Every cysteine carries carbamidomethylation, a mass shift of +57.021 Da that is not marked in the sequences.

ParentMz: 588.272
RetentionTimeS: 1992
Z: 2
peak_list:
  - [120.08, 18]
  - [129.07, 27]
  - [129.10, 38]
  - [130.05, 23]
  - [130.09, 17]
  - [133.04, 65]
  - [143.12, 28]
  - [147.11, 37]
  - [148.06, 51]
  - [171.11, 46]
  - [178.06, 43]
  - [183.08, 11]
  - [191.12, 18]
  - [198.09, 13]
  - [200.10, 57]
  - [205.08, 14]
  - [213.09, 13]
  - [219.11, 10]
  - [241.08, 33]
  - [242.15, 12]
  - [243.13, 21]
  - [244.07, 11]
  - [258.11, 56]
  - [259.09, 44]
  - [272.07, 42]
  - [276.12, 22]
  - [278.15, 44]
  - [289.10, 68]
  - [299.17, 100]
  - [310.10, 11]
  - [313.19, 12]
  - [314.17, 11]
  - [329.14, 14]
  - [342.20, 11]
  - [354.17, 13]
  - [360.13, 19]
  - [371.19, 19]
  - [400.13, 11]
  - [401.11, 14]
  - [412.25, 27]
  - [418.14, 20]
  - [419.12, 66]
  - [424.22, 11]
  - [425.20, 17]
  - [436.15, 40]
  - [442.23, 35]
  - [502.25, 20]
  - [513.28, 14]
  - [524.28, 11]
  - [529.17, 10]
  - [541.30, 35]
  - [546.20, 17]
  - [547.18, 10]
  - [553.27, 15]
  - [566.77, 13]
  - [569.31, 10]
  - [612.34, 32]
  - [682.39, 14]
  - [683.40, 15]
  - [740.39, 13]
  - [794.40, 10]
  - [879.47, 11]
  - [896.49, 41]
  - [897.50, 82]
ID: VAQLEAQCQE
Confidence: 99%
Formula: C47H78N14O19S | Matched intensity: 48% | Cleavages seen: 8 of 9 | Protein's organism: Homo sapiens | Neutral mass: 1174.529 Da | Cleavage: one end was not made by the enzyme
Matched peaks:
y1-H2O 130.05
imm(C(cam)) 133.04
a2 143.12
y1 148.06
b2 171.11
y2-H2O 258.11
y2-NH3 259.09
y2 276.12
b3 299.17
internal-AQL 313.19
internal-LEA 314.17
internal-EAQ 329.14
internal-AQC 360.13
internal-QLE 371.19
b4 412.25
y3-H2O 418.14
y3-NH3 419.12
y3 436.15
internal-AQLE 442.23
b5-NH3 524.28
b5 541.30
y4-H2O 546.20
y4-NH3 547.18
b6 612.34
b7 740.39

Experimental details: Taxonomy: Homo sapiens. The sample: material: L-PRF conditioned medium; extract: conditioned medium, 3 kDa ultrafiltration. Proteolysis was carried out with trypsin. Instrument used: LTQ Orbitrap Elite. Fragmentation used: HCD.